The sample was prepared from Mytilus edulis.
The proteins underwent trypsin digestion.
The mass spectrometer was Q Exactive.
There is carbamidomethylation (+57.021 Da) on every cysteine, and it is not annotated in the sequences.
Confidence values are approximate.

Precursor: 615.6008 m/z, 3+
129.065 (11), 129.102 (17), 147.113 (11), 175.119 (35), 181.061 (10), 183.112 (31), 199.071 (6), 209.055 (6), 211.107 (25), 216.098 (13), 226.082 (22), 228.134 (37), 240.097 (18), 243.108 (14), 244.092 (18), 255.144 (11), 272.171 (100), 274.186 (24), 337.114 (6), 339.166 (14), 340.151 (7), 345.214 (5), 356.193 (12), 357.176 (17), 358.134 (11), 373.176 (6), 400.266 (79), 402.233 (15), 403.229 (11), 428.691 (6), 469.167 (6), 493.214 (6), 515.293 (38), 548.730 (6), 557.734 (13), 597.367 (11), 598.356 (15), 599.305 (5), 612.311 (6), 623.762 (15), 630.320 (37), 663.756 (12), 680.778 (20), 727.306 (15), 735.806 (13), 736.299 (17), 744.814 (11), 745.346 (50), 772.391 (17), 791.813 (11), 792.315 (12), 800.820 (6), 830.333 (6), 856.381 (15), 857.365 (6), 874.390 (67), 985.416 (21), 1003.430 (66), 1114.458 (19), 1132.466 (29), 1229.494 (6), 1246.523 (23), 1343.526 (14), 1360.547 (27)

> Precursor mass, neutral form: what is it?
Take the m/z, subtract 1.00728, multiply what remains by 3, and you get 1843.781 Da.

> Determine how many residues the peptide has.
15 residues in total.

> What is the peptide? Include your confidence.
LNEQNNEEEDDDKPR
Confidence in the match: 0.99

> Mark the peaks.
175.12 [y1 +R], 272.17 [y2 +P], 400.27 [y3 +K], 515.29 [y4 +D], 630.32 [y5 +D], 745.35 [y6 +D], 373.18 [y6²⁺], 874.39 [y7 +E], 1003.43 [y8 +E], 1132.47 [y9 +E], 1246.52 [y10 +N], 623.76 [y10²⁺], 1360.55 [y11 +N], 680.78 [y11²⁺], 744.81 [y12²⁺ +Q], 228.13 [b2 +LN], 357.18 [b3 +E], 255.14 [y2-NH3], 612.31 [y5-H2O], 856.38 [y7-H2O], 857.37 [y7-NH3], 428.69 [y7-H2O²⁺], 985.42 [y8-H2O], 493.21 [y8-H2O²⁺], 1114.46 [y9-H2O], 557.73 [y9-H2O²⁺], 1229.49 [y10-NH3], 1343.53 [y11-NH3], 735.81 [y12-H2O²⁺], 736.30 [y12-NH3²⁺], 800.82 [y13-NH3²⁺], 211.11 [b2-NH3], 339.17 [b3-H2O], 340.15 [b3-NH3], 216.10 [int(NE-CO)], 226.08 [int(NE-H2O)], 243.11 [int(QN)], 244.09 [int(NE)], 358.13 [int(NNE)]

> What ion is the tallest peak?
You are looking at y2 at m/z 272.171, which corresponds to the last 2 residues (PR), charge 1+.

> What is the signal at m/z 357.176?
At m/z 357.176 the ion is b3, which denotes the first 3 residues (LNE), charge 1+.

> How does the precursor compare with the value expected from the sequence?
theoretical_mz=615.6013; error=-0.8 ppm.